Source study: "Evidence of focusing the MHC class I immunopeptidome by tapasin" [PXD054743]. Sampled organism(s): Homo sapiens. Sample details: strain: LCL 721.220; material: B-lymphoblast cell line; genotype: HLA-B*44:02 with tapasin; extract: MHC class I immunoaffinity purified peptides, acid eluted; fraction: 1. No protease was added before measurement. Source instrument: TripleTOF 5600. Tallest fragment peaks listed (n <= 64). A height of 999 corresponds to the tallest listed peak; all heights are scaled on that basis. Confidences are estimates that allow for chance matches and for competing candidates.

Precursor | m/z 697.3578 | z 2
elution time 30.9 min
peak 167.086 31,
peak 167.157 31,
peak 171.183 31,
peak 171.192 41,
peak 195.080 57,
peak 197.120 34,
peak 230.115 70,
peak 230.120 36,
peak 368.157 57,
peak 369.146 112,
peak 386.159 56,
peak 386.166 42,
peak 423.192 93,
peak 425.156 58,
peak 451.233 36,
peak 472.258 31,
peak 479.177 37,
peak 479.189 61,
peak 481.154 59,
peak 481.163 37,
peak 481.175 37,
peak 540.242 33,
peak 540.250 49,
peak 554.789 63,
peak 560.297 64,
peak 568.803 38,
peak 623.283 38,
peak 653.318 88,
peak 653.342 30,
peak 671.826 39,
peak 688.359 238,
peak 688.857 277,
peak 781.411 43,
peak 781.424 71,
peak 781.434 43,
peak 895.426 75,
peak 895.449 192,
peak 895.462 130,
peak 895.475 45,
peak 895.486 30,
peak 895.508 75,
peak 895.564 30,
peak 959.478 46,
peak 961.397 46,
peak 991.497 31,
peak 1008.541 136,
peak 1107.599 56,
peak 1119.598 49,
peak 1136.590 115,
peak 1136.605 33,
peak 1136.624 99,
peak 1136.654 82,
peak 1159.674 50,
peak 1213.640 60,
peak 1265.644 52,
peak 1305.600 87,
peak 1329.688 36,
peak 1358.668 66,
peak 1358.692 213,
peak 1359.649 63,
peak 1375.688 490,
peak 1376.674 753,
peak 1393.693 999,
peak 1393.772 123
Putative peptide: QEQLNKIRDSY (almost certain, 99%)
Elemental formula: C59H96N18O21 | Theoretical neutral mass: 1392.6997 Da | Intensity explained: 25% | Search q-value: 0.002 | Protein match: Hyaluronan mediated motility receptor (HMMR, O75330) | Organism: Homo sapiens | Precursor neutral mass: 1392.701 Da | Order not fixed by the main ion series: R8-Y11
Peak annotations: 230.115 is a2; 368.157 is b3-H2O; 369.146 is b3-NH3; 386.166 is b3; 540.242 is y4; 554.789 is b9-NH3^2; 560.297 is y9-NH3^2; 568.803 is y9^2; 653.318 is y5; 688.359 is parent-H2O^2; 688.857 is parent-NH3^2; 781.424 is y6; 895.462 is y7; 1008.541 is y8; 1107.599 is b9-H2O; 1119.598 is y9-NH3; 1136.605 is y9; 1265.644 is y10